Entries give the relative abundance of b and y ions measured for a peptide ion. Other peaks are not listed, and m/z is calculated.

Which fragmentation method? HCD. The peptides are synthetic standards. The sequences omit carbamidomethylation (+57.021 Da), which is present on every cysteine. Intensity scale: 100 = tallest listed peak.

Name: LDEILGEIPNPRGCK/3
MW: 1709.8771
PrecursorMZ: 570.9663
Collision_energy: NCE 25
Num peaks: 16
229.118 21 b2
358.161 38 b3
414.711 18 y7++
471.245 32 b4
535.774 6 y9++
564.285 100 y10++
584.329 7 b5
617.319 3 y5
620.827 94 y11++
677.369 24 y12++
741.890 35 y13++
770.393 2 b7
799.404 22 y14++
828.414 26 y7
941.499 2 y8
1127.563 2 y10

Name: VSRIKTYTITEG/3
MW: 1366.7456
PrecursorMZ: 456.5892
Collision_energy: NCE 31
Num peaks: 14
187.108 9 b2
205.082 25 y2
306.130 12 y3
343.209 25 b3
424.753 12 b7++
456.293 94 b4
475.277 100 b8++
531.819 44 b9++
582.343 28 b10++
584.388 22 b5
646.864 19 b11++
685.436 22 b6
848.499 12 b7
949.547 19 b8

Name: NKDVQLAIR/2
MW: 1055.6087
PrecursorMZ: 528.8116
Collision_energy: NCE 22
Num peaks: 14
175.119 7 y1
243.145 25 b2
288.203 4 y2
358.172 16 b3
359.240 7 y3
457.241 12 b4
471.790 24 y8++
585.299 4 b5
600.383 23 y5
698.383 4 b6
699.451 28 y6
769.420 2 b7
814.478 100 y7
882.504 6 b8

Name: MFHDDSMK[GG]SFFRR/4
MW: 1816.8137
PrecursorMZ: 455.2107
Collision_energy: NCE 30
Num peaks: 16
175.119 15 y1
323.618 5 b5++
356.698 30 y5++
391.538 4 y8+++
416.175 5 b3
477.767 52 y6++
513.909 100 y11+++
531.202 4 b4
543.287 22 y7++
562.932 42 y12+++
586.803 29 y8++
644.317 23 y9++
646.229 7 b5
701.830 79 y10++
733.261 10 b6
770.360 10 y11++

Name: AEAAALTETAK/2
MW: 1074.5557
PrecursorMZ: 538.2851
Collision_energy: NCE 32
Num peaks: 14
147.113 7 y1
201.087 100 b2
218.150 5 y2
272.124 51 b3
319.198 16 y3
343.161 13 b4
414.198 5 b5
448.240 9 y4
549.288 38 y5
662.372 44 y6
733.409 66 y7
804.446 49 y8
875.483 85 y9
1004.526 2 y10

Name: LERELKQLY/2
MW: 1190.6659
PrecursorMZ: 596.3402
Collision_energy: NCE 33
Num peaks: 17
182.081 40 y1
243.134 7 b2
295.165 31 y2
385.232 13 b6++
399.235 10 b3
423.224 3 y3
449.261 95 b7++
475.277 5 y7++
505.803 58 b8++
528.278 18 b4
539.798 1 y8++
551.319 4 y4
641.362 44 b5
769.457 100 b6
897.515 41 b7
949.547 3 y7
1078.589 1 y8

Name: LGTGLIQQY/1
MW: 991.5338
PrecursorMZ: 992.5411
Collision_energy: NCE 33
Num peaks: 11
171.113 7 b2
182.081 35 y1
272.160 28 b3
310.140 36 y2
329.182 65 b4
438.198 22 y3
442.266 100 b5
551.282 8 y4
555.350 26 b6
683.409 18 b7
811.467 8 b8

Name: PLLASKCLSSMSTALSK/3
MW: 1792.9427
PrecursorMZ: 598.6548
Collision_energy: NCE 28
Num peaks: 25
147.113 11 y1
211.144 54 b2
234.145 11 y2
324.228 13 b3
347.229 2 y3
385.715 6 b7++
395.265 6 b4
418.266 2 y4
442.257 3 b8++
456.229 1 y9++
485.773 6 b9++
519.314 6 y5
529.289 2 b10++
606.346 22 y6
656.834 8 y12++
700.350 20 y13++
735.868 32 y14++
737.386 11 y7
792.410 100 y15++
824.418 21 y8
848.952 37 y16++
883.507 4 b8
911.450 27 y9
1024.534 10 y10
1184.565 11 y11

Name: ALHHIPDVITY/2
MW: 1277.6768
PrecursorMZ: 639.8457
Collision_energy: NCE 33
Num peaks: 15
182.081 39 y1
283.129 67 y2
322.187 16 b3
392.709 42 b7++
396.213 2 y3
442.243 29 b8++
459.246 49 b4
498.785 4 b9++
549.309 5 b10++
572.330 100 b5
669.383 1 b6
707.361 1 y6
784.410 25 b7
883.478 54 b8
996.562 15 b9